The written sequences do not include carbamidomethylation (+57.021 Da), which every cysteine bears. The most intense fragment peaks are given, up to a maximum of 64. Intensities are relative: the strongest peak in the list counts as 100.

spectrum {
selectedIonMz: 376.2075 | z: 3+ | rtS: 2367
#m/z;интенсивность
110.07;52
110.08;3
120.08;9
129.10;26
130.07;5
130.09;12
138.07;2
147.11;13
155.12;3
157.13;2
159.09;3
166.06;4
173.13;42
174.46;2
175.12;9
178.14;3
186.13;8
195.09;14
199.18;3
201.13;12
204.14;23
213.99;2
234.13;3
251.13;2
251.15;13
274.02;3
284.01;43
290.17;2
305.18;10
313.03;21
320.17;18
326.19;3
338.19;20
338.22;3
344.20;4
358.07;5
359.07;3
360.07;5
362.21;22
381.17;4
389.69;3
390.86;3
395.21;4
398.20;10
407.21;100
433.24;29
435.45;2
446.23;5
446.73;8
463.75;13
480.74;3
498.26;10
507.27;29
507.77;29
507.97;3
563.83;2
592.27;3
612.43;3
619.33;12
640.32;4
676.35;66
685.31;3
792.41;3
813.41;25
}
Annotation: 407.21 is y8^2+, 676.35 is y7, 110.07 is immonium H, 173.13 is a2, 507.77 is y10^2+ 13C, 507.27 is y10^2+, 433.24 is y5, 129.10 is y1-H2O, 813.41 is y8, 204.14 is y2, 362.21 is y4, 338.19 is internal SLH, 320.17 is internal SLH-H2O, 195.09 is internal HG, 463.75 is y9^2+, 147.11 is y1, 251.15 is internal LH, 130.09 is y1-NH3, 201.13 is b2, 619.33 is y6, 305.18 is y3, 498.26 is y10-H2O^2+, 398.20 is y8-H2O^2+, 186.13 is y2-H2O, 381.17 is internal HGW, 344.20 is y4-H2O, 395.21 is internal SLHG, 159.09 is immonium W
Peptide: LSLHGWAGTGK (almost certain)
PTMs: none
Formula: C51H79N15O14
Calculated monoisotopic mass: 1125.5931 Da
Error: +6.7 ppm
Measured neutral mass: 1125.601 Da
Stretches of unproven order: none

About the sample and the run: In terms of species, the sample is from Homo sapiens. MS2 fragmentation method: HCD.